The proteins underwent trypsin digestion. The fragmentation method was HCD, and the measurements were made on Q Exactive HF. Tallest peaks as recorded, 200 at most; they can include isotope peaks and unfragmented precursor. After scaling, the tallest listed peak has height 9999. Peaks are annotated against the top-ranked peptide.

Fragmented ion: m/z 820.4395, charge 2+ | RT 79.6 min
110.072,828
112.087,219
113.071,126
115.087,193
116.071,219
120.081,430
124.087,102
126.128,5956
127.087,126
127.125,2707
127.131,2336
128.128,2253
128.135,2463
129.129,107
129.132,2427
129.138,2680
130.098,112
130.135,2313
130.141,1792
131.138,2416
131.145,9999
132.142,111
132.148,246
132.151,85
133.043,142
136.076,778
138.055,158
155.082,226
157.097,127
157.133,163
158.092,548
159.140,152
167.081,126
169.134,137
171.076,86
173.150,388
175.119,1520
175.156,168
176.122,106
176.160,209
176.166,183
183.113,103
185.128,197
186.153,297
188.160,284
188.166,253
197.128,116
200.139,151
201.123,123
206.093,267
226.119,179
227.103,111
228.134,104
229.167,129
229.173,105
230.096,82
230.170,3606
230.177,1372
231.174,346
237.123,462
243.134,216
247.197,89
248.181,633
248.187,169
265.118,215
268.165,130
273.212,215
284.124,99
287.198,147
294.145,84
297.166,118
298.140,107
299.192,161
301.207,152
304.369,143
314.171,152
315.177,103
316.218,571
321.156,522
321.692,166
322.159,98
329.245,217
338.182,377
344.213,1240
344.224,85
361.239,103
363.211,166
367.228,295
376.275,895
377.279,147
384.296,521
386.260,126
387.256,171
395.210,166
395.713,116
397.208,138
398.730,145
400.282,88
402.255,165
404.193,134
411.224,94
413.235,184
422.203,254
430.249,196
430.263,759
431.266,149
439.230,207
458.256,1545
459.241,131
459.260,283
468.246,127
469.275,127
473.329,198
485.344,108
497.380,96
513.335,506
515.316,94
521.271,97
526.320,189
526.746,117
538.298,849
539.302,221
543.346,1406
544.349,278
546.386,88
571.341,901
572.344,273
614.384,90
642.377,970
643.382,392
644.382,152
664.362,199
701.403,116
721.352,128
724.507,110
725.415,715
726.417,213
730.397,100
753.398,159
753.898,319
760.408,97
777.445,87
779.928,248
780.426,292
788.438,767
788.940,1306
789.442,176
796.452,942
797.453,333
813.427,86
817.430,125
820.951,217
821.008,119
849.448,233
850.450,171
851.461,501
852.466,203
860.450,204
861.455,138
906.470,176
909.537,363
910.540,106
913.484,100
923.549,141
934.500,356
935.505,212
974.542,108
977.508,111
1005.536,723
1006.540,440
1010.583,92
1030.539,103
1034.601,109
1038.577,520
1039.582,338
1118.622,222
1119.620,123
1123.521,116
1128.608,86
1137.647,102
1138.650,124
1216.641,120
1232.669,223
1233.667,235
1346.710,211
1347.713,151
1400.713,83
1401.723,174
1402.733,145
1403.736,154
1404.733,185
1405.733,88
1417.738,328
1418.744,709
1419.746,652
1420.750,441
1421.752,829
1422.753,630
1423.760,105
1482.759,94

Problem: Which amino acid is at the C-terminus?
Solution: Arginine (R)

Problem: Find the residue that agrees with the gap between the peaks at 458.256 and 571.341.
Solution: The two peaks differ by 113.085; this matches leucine or isoleucine (L/I), residue mass 113.084.

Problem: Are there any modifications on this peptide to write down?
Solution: Yes, as follows: a TMT 6/10/11-plex tag on the N-terminus and oxidation on M5.

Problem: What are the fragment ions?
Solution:
175.119	y1 +R
338.182	y2 +Y
439.230	y3 +T
538.298	y4 +V
780.426	y6 +LE
851.461	y7 +A
344.213	b1 +[TMT6plex]-N
458.256	b2 +N
571.341	b3 +I
642.377	b4 +A
860.450	b6 +M[Oxidation]A
158.092	y1-NH3
321.156	y2-NH3
422.203	y3-NH3
521.271	y4-NH3
934.500	y8-CH4SO
1005.536	y9-CH4SO
1118.622	y10-CH4SO
1232.669	y11-CH4SO
725.415	b5-CH4SO
796.452	b6-CH4SO
909.537	b7-CH4SO
1038.577	b8-CH4SO
1137.647	b9-CH4SO
316.218	a1
430.263	a2
543.346	a3
614.384	a4
788.438	p-CH4SO^2
314.171	internal-ALE
112.087	imm. R-NH3
136.076	imm. Y
230.170	cleaved tag
126.128	reporter
127.125	reporter
127.131	reporter
128.128	reporter
128.135	reporter
129.129	reporter
129.132	reporter
129.138	reporter
130.135	reporter
130.141	reporter
131.138	reporter
131.145	reporter
132.142	reporter isotope
132.148	reporter isotope
176.122	y1 isotope
231.174	cleaved tag isotope
322.159	y2-NH3 isotope
431.266	a2 isotope
459.260	b2 isotope
539.302	y4 isotope
544.349	a3 isotope
572.344	b3 isotope
643.382	b4 isotope
644.382	b4 2nd isotope
726.417	b5-CH4SO isotope
788.940	p-CH4SO^2 isotope
789.442	p-CH4SO^2 2nd isotope
797.453	b6-CH4SO isotope
852.466	y7 isotope
861.455	b6 isotope
910.540	b7-CH4SO isotope
935.505	y8-CH4SO isotope
1006.540	y9-CH4SO isotope
1039.582	b8-CH4SO isotope
1119.620	y10-CH4SO isotope
1138.650	b9-CH4SO isotope
1233.667	y11-CH4SO isotope

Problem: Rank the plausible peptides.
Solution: [TMT6plex]-NNIAM[Oxidation]ALEVTYR
Match confidence: confident

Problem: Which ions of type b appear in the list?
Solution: b1, b2, b3, b4 and b6.